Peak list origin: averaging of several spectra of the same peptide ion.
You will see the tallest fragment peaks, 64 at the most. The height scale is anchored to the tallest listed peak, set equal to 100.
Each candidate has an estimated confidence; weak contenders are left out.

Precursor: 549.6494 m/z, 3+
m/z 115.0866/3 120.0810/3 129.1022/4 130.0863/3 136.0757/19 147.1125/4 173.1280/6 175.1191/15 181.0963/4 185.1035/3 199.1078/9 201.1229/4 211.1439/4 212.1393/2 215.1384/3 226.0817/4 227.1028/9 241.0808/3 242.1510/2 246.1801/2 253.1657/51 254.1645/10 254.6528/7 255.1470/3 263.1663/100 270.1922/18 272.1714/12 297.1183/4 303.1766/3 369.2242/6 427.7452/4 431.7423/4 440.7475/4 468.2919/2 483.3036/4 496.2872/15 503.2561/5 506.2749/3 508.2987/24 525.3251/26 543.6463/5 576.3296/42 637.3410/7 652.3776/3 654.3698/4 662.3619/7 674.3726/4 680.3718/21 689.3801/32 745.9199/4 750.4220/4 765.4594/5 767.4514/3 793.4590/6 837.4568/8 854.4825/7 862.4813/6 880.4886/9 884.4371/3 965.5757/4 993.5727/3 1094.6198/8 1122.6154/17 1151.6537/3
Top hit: LRPEPSISLEPRPR
Conf.: 0.99
Competing matches: none
Order not fixed by the main ion series: L1-R2, P3-E4, P5-S6, P11-R12
Explained peaks: {"int. SI-CO": 173.1280, "y1": 175.1191, "int. PE-CO": 199.1078, "int. SI": 201.1229, "int. PE": 227.1028, "b2-NH3": 253.1657, "y2-H2O": 254.1645, "y4-NH3^2": 254.6528, "y2-NH3": 255.1470, "y4^2": 263.1663, "b2": 270.1922, "y2": 272.1714, "y7^2": 427.7452, "b8-H2O^2": 431.7423, "b8^2": 440.7475, "a4": 468.2919, "b4": 496.2872, "y4-NH3": 508.2987, "y4": 525.3251, "parent-H2O^3": 543.6463, "y10^2": 576.3296, "y5-NH3": 637.3410, "a6": 652.3776, "y5": 654.3698, "b6-H2O": 662.3619, "b6": 680.3718, "y12^2": 689.3801, "y6-NH3": 750.4220, "a7": 765.4594, "y6": 767.4514, "b7": 793.4590, "y7-NH3": 837.4568, "y7": 854.4825, "b8-H2O": 862.4813, "b8": 880.4886, "a9": 965.5757, "b9": 993.5727, "a10": 1094.6198, "b10": 1122.6154, "y10": 1151.6537}

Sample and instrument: The analysed material came from Homo sapiens. Fragmentation | HCD.